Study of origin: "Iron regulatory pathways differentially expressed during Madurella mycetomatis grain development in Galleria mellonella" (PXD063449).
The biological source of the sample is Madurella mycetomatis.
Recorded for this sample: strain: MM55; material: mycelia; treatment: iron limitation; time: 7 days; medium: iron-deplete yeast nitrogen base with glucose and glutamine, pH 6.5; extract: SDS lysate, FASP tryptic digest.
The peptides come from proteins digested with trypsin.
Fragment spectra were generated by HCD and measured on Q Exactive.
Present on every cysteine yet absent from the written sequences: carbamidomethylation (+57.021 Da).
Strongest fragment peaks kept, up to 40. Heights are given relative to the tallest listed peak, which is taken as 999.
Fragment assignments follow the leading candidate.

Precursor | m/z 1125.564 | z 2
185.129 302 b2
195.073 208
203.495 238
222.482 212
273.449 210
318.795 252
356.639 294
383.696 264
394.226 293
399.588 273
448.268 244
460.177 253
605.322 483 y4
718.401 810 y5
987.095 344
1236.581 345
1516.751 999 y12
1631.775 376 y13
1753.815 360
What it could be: {"AISSFIDPALSWEDIPWFR": "90%"}
Elemental formula: C108H152N24O29
Theoretical neutral mass: 2249.1157 Da
Share of listed intensity explained: 44%
Cleavages seen: 5 of 18
Protein's organism: Madurella mycetomatis
Measured neutral mass: 2249.113 Da
Residues the ladder does not order: A1-I2, S3-I6, P8-D14, P16-R19